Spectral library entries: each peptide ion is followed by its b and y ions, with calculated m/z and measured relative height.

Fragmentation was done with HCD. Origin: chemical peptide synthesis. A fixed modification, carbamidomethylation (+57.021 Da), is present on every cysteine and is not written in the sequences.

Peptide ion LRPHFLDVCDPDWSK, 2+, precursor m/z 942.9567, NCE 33
(147.113, 10) = y1
(234.145, 19) = y2
(270.192, 13) = b2
(420.224, 28) = y3
(440.245, 6) = b7^2
(504.304, 5) = b4
(535.251, 4) = y4
(627.308, 13) = b10^2
(632.304, 65) = y5
(651.373, 3) = b5
(733.348, 11) = b12^2
(747.331, 3) = y6
(764.457, 4) = b6
(808.364, 3) = y13^2
(826.388, 2) = b13^2
(879.484, 30) = b7
(907.361, 2) = y7
(978.552, 6) = b8
(1006.430, 5) = y8
(1121.457, 3) = y9
(1138.583, 4) = b9
(1234.541, 4) = y10
(1253.609, 100) = b10
(1381.609, 2) = y11
(1465.689, 39) = b12
(1615.721, 6) = y13
(1651.769, 4) = b13

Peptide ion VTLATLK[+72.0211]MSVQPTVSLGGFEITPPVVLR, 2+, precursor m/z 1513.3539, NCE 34
(175.119, 10) = y1
(201.123, 3) = b2
(288.203, 7) = y2
(314.207, 15) = b3
(385.245, 7) = b4
(387.271, 8) = y3
(486.292, 16) = b5
(583.393, 5) = y5
(599.376, 15) = b6
(680.445, 100) = y6
(781.493, 43) = y7
(799.492, 14) = b7
(894.577, 12) = y8
(930.533, 7) = b8
(1017.565, 1) = b9
(1023.620, 10) = y9
(1116.633, 1) = b10
(1170.688, 4) = y10
(1227.710, 8) = y11
(1244.692, 1) = b11
(1284.731, 29) = y12
(1397.815, 9) = y13
(1484.847, 37) = y14
(1583.916, 5) = y15
(1684.963, 4) = y16
(1782.016, 79) = y17
(1910.075, 18) = y18

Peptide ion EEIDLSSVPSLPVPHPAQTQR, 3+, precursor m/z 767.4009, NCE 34
(175.119, 8) = y1
(259.092, 37) = b2
(303.178, 2) = y2
(372.177, 6) = b3
(404.225, 3) = y3
(419.220, 3) = y7^2
(467.746, 31) = y8^2
(487.203, 16) = b4
(517.281, 3) = y9^2
(532.284, 3) = y4
(565.807, 25) = y10^2
(600.288, 6) = b5
(603.321, 2) = y5
(622.349, 8) = y11^2
(665.865, 2) = y12^2
(687.320, 2) = b6
(700.374, 59) = y6
(714.391, 69) = y13^2
(763.926, 6) = y14^2
(807.442, 4) = y15^2
(837.433, 8) = y7
(850.958, 7) = y16^2
(907.500, 2) = y17^2
(934.485, 100) = y8
(965.013, 2) = y18^2
(1021.555, 1) = y19^2
(1033.554, 9) = y9
(1130.607, 93) = y10
(1243.691, 3) = y11
(1330.723, 6) = y12
(1427.775, 28) = y13

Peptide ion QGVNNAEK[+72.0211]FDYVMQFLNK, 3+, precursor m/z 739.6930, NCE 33
(147.113, 30) = y1
(186.087, 7) = b2
(261.156, 68) = y2
(261.158, 68) = y4^2
(285.156, 14) = b3
(325.187, 10) = y5^2
(374.240, 39) = y3
(457.222, 17) = b8^2
(513.242, 8) = b5
(521.308, 48) = y4
(584.279, 9) = b6
(649.367, 32) = y5
(713.321, 35) = b7
(719.336, 6) = b12^2
(780.407, 100) = y6
(879.476, 42) = y7
(913.437, 23) = b8
(1042.539, 28) = y8
(1157.566, 28) = y9
(1175.533, 32) = b10
(1304.634, 41) = y10

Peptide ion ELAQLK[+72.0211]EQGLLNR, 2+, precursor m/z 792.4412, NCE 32
(175.119, 42) = y1
(243.134, 58) = b2
(289.162, 32) = y2
(314.171, 32) = b3
(402.246, 46) = y3
(442.230, 28) = b4
(506.769, 4) = b8^2
(515.330, 9) = y4
(555.314, 4) = b5
(571.830, 3) = y9^2
(572.352, 74) = y5
(635.859, 7) = y10^2
(671.378, 2) = y11^2
(700.410, 60) = y6
(705.385, 1) = b12^2
(755.430, 6) = b6
(829.453, 98) = y7
(884.472, 1) = b7
(1029.569, 100) = y8
(1069.552, 4) = b9
(1142.653, 88) = y9
(1182.636, 1) = b10
(1270.711, 17) = y10
(1341.749, 20) = y11

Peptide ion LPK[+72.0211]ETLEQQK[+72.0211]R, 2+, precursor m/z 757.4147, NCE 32
(175.119, 39) = y1
(211.144, 10) = b2
(375.235, 11) = y2
(411.260, 34) = b3
(503.294, 8) = y3
(540.303, 13) = b4
(552.288, 3) = y8^2
(631.352, 15) = y4
(641.350, 8) = b5
(700.873, 100) = y10^2
(754.435, 14) = b6
(760.395, 34) = y5
(873.479, 14) = y6
(974.527, 39) = y7
(1103.569, 43) = y8
(1139.594, 1) = b9
(1303.685, 13) = y9
(1400.738, 3) = y10

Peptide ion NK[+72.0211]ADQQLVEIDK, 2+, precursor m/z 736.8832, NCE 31
(147.113, 43) = y1
(262.140, 33) = y2
(315.166, 100) = b2
(375.224, 16) = y3
(379.177, 23) = b6^2
(386.203, 12) = b3
(501.230, 9) = b4
(504.266, 52) = y4
(603.335, 6) = y5
(716.419, 11) = y6
(757.348, 20) = b6
(844.477, 17) = y7
(870.432, 17) = b7
(972.536, 8) = y8
(1087.563, 30) = y9
(1098.543, 4) = b9
(1158.600, 28) = y10

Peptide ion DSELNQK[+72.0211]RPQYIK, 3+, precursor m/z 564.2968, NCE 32
(147.113, 71) = y1
(203.066, 48) = b2
(260.197, 16) = y2
(332.109, 22) = b3
(402.740, 14) = y6^2
(423.260, 13) = y3
(444.209, 2) = b7^2
(445.193, 3) = b4
(502.798, 18) = y7^2
(522.259, 3) = b8^2
(566.827, 16) = y8^2
(623.849, 100) = y9^2
(648.372, 11) = y5
(680.391, 85) = y10^2
(744.912, 53) = y11^2
(788.428, 8) = y12^2
(804.473, 6) = y6
(1004.589, 2) = y7
(1043.512, 1) = b8
(1132.647, 2) = y8
(1140.564, 1) = b9

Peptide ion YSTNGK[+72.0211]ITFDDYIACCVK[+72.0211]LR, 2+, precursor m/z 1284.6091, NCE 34
(175.119, 100) = y1
(488.319, 65) = y3
(1369.660, 66) = y10
(1484.687, 66) = y11

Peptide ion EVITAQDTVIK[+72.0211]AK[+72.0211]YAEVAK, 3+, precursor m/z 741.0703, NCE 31
(147.113, 64) = y1
(159.113, 4) = y3^2
(218.150, 43) = y2
(229.118, 91) = b2
(317.218, 25) = y3
(342.202, 38) = b3
(440.742, 4) = y7^2
(443.250, 13) = b4
(446.261, 30) = y4
(476.261, 17) = y8^2
(517.298, 49) = y5
(576.319, 35) = y9^2
(632.861, 11) = y10^2
(635.848, 4) = b11^2
(642.346, 15) = b6
(671.367, 6) = b12^2
(680.361, 75) = y6
(732.919, 5) = y12^2
(757.373, 7) = b7
(790.432, 1) = y13^2
(858.420, 10) = b8
(880.477, 79) = y7
(889.980, 3) = y15^2
(951.515, 100) = y8
(957.489, 27) = b9
(1070.573, 14) = b10
(1151.631, 46) = y9
(1264.715, 47) = y10
(1270.689, 2) = b11
(1341.726, 2) = b12
(1363.783, 6) = y11
(1464.831, 3) = y12
(1579.858, 2) = y13
(1707.916, 2) = y14